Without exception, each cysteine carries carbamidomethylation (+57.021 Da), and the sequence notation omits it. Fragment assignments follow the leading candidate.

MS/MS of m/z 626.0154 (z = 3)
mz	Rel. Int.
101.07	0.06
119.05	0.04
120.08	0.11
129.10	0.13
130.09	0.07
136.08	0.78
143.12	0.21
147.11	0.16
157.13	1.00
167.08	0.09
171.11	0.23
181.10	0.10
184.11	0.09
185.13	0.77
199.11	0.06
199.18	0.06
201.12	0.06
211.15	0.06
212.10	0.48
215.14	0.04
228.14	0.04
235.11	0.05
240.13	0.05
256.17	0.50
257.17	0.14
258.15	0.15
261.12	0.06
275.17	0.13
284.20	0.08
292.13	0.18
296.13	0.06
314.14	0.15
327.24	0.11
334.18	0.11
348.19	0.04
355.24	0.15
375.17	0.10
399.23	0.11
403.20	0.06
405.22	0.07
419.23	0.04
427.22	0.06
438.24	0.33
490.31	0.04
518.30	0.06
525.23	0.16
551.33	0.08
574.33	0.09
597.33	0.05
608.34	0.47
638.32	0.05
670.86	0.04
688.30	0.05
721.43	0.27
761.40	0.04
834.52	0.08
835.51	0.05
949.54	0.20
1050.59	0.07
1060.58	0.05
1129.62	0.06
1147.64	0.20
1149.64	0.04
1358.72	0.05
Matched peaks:
147.11 → y1 +K
275.17 → y2 +Q
438.24 → y3 +Y
551.33 → y4 +I
608.34 → y5 +G
721.43 → y6 +L
834.52 → y7 +I
949.54 → y8 +D
1050.59 → y9 +T
1147.64 → y10 +P
574.33 → y10++
761.40 → y13++ +YPN
185.13 → b2 +AL
256.17 → b3 +A
355.24 → b4 +V
518.30 → b5 +Y
129.10 → y1-H2O
130.09 → y1-NH3
258.15 → y2-NH3
1129.62 → y10-H2O
670.86 → y12-H2O++
157.13 → a2
327.24 → a4
490.31 → a5
143.12 → internal AV-CO
171.11 → internal AV
181.10 → internal PT-H2O
184.11 → internal PN-CO
199.11 → internal PT
212.10 → internal PN
261.12 → internal YP
284.20 → internal LAV
292.13 → internal YQ
296.13 → internal PTD-H2O
314.14 → internal PTD
334.18 → internal AVY
375.17 → internal YPN
399.23 → internal DILG
405.22 → internal IYQ
427.22 → internal PTDI
525.23 → internal PNPTD
597.33 → internal PTDILG
638.32 → internal PNPTDI
101.07 → Q immonium
136.08 → Y immonium
Putative peptide: ALAVYPNPTDILGIYQK
Confidence: 0.99
Elemental formula: C88H138N20O25; Monoisotopic mass: 1875.0142 Da; Matched intensity: 88%; Cleavages seen: 14 of 16; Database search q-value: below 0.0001; Organism: Candida albicans; Measured neutral mass: 1875.024 Da; Order not shown by the fragments: A1-L2, P6-N7

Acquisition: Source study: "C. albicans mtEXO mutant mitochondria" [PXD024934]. Sample species: Candida albicans. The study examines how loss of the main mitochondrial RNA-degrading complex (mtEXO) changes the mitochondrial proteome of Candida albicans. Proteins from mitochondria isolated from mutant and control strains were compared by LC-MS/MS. Recorded for this sample: material: isolated mitochondria; extract: FASP trypsin digest. Enzyme: trypsin. The measurements used LTQ Orbitrap Elite as the mass spectrometer and HCD for fragmentation.